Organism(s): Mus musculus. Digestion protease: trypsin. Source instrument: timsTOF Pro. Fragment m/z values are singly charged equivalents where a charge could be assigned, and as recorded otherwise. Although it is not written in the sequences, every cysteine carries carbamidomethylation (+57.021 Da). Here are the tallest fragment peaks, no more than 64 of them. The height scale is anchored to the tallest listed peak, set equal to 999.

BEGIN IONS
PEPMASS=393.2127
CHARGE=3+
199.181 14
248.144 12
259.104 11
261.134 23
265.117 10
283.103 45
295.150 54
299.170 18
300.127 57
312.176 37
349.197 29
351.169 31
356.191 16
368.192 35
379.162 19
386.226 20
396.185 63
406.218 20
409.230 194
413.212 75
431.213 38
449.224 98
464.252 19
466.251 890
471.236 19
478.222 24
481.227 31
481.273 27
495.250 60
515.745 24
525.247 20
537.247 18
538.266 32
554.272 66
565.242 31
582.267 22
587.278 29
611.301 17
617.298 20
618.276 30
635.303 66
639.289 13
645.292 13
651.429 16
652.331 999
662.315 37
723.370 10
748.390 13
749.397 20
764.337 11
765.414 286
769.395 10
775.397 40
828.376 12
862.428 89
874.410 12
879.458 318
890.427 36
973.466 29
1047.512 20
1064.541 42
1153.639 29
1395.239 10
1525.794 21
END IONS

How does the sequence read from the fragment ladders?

A precursor at m/z 393.2127 with charge 3+ means a neutral mass of 1176.616 Da.

y series, C-terminal end first, starting from the mass of water plus a proton (19.018):
y2 312.176: +293.158 = perhaps H + R (order unknown)
y3 409.230: +97.054 = P
y4 466.251: +57.021 = G
y5 652.331: +186.080 = W
y6 765.414: +113.083 = L/I
y7 879.458: +114.044 = N
y9 1064.541: +185.083 = perhaps A + N, or G + Q (order unknown)
Whole peptide (MH+) minus the last y ion: 113.08 = L/I

b ions in order from the N-terminus, measured from a proton (1.007):
b 299.170: +298.163 = an unresolved gap
b 413.212: +114.042 = N
b 769.395: +356.183 = an unresolved gap
The last b ion falls 390.22 short of MH+ minus water, which corresponds to an unresolved gap

Reading, N- to C-terminus: L[185.083]NLWGP[293.158] (unresolved stretches are given as masses). L = Leu or Ile.

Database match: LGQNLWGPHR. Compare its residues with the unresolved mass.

GQ accounts for the 185.083 gap (calc. 185.080).
HR accounts for the 293.158 gap (calc. 293.160).
Total: 1176.615 Da calculated, 1176.616 Da from the precursor.

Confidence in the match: almost certain, 99%
Interpreted peaks: 295.15 y2-NH3; 299.17 b3; 300.13 int(GQN); 312.18 y2; 356.19 int(QNL); 396.19 b4-NH3; 409.23 y3; 413.21 b4; 449.22 y4-NH3; 466.25 y4; 471.24 int(NLWG); 478.22 int(WGPH); 635.30 y5-NH3; 652.33 y5; 748.39 y6-NH3; 765.41 y6; 769.40 b7; 862.43 y7-NH3; 879.46 y7; 1047.51 y9-NH3; 1064.54 y9